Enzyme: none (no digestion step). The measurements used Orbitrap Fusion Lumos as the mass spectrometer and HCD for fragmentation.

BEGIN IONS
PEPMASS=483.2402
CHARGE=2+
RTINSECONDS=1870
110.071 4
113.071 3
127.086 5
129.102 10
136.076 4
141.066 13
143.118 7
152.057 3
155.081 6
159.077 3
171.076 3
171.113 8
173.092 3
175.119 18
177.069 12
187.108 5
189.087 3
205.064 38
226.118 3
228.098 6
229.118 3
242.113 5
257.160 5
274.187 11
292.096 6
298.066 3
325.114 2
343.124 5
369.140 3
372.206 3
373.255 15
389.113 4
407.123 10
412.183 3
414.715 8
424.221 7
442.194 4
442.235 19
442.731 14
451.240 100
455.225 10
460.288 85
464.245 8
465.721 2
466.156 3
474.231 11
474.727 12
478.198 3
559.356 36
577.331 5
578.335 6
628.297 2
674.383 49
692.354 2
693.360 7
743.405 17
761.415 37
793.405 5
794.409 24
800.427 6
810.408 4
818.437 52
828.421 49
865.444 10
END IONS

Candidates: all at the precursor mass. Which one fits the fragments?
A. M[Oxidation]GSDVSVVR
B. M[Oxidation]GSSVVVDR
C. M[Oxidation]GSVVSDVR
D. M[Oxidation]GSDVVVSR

A, peptide M[Oxidation]GSDVSVVR.

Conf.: very strong
Marked peaks: 175.12 y1; 274.19 y2; 373.26 y3; 460.29 y4; 559.36 y5; 674.38 y6; 761.42 y7; 818.44 y8; 205.06 b2; 292.10 b3; 407.12 b4; 257.16 y2-NH3; 743.41 y7-H2O; 372.21 y7-H2O^2+; 800.43 y8-H2O; 141.07 b2-CH4SO; 228.10 b3-CH4SO; 343.12 b4-CH4SO; 389.11 b4-H2O; 442.19 b5-CH4SO; 628.30 b7-CH4SO; 177.07 a2; 451.24 precursor-CH4SO^2+; 474.23 precursor-H2O^2+; 474.73 precursor-NH3^2+; 187.11 int. VS